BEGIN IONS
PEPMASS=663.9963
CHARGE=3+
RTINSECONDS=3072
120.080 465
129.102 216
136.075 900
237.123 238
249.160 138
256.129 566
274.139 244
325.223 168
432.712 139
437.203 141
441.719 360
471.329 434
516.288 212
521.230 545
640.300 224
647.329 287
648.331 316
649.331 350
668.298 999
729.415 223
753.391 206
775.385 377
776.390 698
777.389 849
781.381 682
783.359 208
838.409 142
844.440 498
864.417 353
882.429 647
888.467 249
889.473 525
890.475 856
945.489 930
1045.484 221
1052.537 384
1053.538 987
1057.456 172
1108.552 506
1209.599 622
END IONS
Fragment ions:
471.329  y4
729.415  y6
844.440  y7
945.489  y8
1108.552  y9
1209.599  y10
521.230  b4
668.298  b5
781.381  b6
882.429  b7
441.719  b7++
1045.484  b8
129.102  y1-H2O
864.417  b7-H2O
432.712  b7-H2O++
640.300  a5
753.391  a6
325.223  PVK internal
120.080  imm F
136.075  imm Y
Candidates:
#1 RGFC[Carbamidomethyl]FITYTDEEPVKK (confidence 99%)
Mods: carbamidomethylation on C4; Chemical formula: C90H136N22O27S; Monoisotopic mass: 1988.9666 Da; Explained intensity: 54%; Bond coverage: 8 of 15; From protein: Heterogeneous nuclear ribonucleoprotein D-like (HNRNPDL, O14979); Protein positions: 274-289; Neutral mass: 1988.967 Da
Looks chimeric with: SSVYLQMNNLR (2+, m/z 662.84): b3 274.139, b4 437.203, y4 516.288, y5 647.329, y6 775.385, y7 888.467

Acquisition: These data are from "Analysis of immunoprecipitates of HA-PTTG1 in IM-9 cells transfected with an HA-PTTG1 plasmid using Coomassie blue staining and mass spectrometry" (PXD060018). Species: Homo sapiens. Conditions of this sample: strain: IM-9; material: cells; genotype: overexpression of HA-PTTG1; treatment: anti-HA immunoprecipitation (bait HA-PTTG1); extract: anti-HA agarose immunoprecipitate, SDS-PAGE gel bands. Protein digestion was performed with trypsin. Fragmentation by HCD; spectra measured on LTQ Orbitrap.